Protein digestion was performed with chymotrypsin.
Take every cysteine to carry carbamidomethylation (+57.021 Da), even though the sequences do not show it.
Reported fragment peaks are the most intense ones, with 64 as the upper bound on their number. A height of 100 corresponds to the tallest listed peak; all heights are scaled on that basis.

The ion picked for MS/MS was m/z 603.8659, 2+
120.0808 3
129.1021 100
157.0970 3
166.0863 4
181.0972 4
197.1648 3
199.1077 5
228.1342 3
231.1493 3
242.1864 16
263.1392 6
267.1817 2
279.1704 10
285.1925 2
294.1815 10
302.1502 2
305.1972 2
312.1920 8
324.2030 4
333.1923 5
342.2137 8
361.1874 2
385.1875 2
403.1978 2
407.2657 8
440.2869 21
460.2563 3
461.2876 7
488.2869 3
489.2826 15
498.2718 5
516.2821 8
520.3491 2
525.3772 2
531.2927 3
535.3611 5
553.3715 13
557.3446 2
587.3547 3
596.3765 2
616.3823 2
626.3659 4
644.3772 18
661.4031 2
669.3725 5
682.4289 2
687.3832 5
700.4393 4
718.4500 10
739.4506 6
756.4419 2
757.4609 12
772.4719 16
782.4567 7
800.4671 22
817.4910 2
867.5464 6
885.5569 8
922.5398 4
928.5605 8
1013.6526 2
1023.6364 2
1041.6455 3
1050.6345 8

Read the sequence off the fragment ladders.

With a charge of 2+, the precursor at m/z 603.8659 amounts to 1205.717 Da as a neutral molecule.

We read the y series from the C-terminus, starting from water plus a proton (19.018):
y1 166.0863: +147.0685 = F
y2 279.1704: +113.0841 = L/I
y3 407.2657: +128.0953 = K
y4 520.3491: +113.0834 = L/I
y6 718.4500: +198.1009 = a gap consistent with P + T
y8 922.5398: +204.0898 = a gap consistent with F + G
y9 1050.6345: +128.0947 = K
MH+ minus the last y ion: 156.09 = a gap consistent with R, or G + V

Take a proton (1.007) as the start and read the b series from the N-terminus:
b 157.0970: +156.0897 = a gap consistent with R, or G + V
b 285.1925: +128.0955 = K
b 342.2137: +57.0212 = G
b 489.2826: +147.0689 = F
b 687.3832: +198.1006 = a gap consistent with P + T
b 800.4671: +113.0839 = L/I
b 928.5605: +128.0934 = K
b 1041.6455: +113.0850 = L/I
Between the last b ion and the whole peptide (MH+ - H2O): 147.07 = F

From these steps alone: [156.0897]KGF[198.1006]LKLF. L stands for leucine or isoleucine, which have the same mass.

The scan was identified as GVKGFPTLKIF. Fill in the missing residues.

156.0897: GV, 156.090 by calculation
198.1006: PT, 198.100 by calculation
Its calculated mass is 1205.717 Da, and the precursor gives 1205.717.

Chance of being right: 99%
Identified fragments:
immonium F	120.0808
a2+	129.1021
b2+	157.0970
y1+	166.0863
int(PT-H2O)	181.0972
int(PT)	199.1077
int(LK)	242.1864
b3-H2O+	267.1817
y2+	279.1704
b3+	285.1925
int(PTL-H2O)	294.1815
int(GFP)	302.1502
int(PTL)	312.1920
b4-H2O+	324.2030
int(KGF)	333.1923
b4+	342.2137
int(GFPT)	403.1978
y3+	407.2657
int(PTLK)	440.2869
a5+	461.2876
b5+	489.2826
y4+	520.3491
int(PTLKI)	553.3715
b7-H2O+	669.3725
b7+	687.3832
y6-H2O+	700.4393
y6+	718.4500
a8+	772.4719
b8-H2O+	782.4567
b8+	800.4671
y8+	922.5398
b9+	928.5605
a10+	1013.6526
b10-H2O+	1023.6364
b10+	1041.6455
y9+	1050.6345